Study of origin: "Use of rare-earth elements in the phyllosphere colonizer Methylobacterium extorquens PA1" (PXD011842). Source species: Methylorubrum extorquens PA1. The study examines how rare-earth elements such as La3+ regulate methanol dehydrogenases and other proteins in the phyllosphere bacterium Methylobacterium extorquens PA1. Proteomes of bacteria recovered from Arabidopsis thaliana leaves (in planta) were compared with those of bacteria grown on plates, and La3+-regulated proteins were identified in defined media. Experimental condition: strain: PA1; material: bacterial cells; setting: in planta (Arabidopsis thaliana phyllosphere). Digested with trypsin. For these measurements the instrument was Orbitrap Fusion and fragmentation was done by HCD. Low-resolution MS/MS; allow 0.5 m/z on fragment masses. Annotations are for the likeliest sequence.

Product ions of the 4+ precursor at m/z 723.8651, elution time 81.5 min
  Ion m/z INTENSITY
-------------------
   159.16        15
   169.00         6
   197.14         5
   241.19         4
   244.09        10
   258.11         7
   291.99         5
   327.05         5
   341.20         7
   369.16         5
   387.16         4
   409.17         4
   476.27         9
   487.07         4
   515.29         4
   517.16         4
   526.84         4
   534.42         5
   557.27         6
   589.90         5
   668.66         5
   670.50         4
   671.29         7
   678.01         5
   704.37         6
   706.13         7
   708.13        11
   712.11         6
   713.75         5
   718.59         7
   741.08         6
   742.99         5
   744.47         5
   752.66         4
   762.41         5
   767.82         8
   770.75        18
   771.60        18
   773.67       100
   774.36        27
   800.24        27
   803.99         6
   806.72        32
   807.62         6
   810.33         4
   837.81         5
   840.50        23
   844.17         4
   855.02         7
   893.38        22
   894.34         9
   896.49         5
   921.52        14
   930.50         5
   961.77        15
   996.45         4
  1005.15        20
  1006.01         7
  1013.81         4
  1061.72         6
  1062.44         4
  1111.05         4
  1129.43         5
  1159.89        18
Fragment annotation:
773.67 → y23+++
806.72 → y24+++
800.24 → y17++
840.50 → y25+++ or b24+++
893.38 → y18++
1005.15 → y20++
1159.89 → y23++
159.16 → immonium W
961.77 → y19++
921.52 → y27+++
708.13 → y21+++
476.27 → b4
1061.72 → y21++
557.27 → b5-H2O
1111.05 → y22++
Candidate peptides: {"MGWTVPVISHWGPAGGRFDELAGPGAAR": 0.90}
Monoisotopic mass: 2891.4290 Da